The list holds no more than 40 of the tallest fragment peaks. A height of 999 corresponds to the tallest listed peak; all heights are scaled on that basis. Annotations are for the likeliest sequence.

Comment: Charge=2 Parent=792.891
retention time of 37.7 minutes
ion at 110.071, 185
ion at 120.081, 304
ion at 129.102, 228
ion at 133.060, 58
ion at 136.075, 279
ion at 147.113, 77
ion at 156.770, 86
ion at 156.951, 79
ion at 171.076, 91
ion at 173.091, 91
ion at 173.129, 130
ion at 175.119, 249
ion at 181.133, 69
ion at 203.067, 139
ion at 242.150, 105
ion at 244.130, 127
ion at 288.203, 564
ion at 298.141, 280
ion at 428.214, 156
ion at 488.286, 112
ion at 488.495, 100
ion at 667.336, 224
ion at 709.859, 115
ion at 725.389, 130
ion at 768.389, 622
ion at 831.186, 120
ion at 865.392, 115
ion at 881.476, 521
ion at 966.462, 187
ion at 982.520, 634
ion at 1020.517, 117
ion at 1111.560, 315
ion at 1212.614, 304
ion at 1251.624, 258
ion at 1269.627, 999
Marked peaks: 1269.627 y11; 982.520 y8; 768.389 y6; 288.203 y2; 881.476 y7; 1111.560 y9; 1212.614 y10; 298.141 b3-H2O; 136.075 imm. Y; 1251.624 y11-H2O; 175.119 y1; 667.336 y5; 203.067 b2
Likeliest peptide: DSIGTETLTTYDLR
Confidence in the match: 0.99
Molecular formula: C67H109N17O27 | Theoretical neutral mass: 1583.7679 Da | Matched intensity: 66% | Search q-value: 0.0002 | From protein: S-ribosylhomocysteine lyase (luxS, B0MJ67) | Precursor neutral mass: 1583.767 Da | Stretches of unproven order: D1-S2, T10-D12

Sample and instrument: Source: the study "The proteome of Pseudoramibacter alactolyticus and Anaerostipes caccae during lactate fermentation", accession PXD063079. The study covers Anaerostipes caccae and Pseudoramibacter alactolyticus. Recorded for this sample: material: cells; time: mid-exponential phase. The enzyme used for digestion was trypsin. Fragmentation: HCD; instrument: Q Exactive.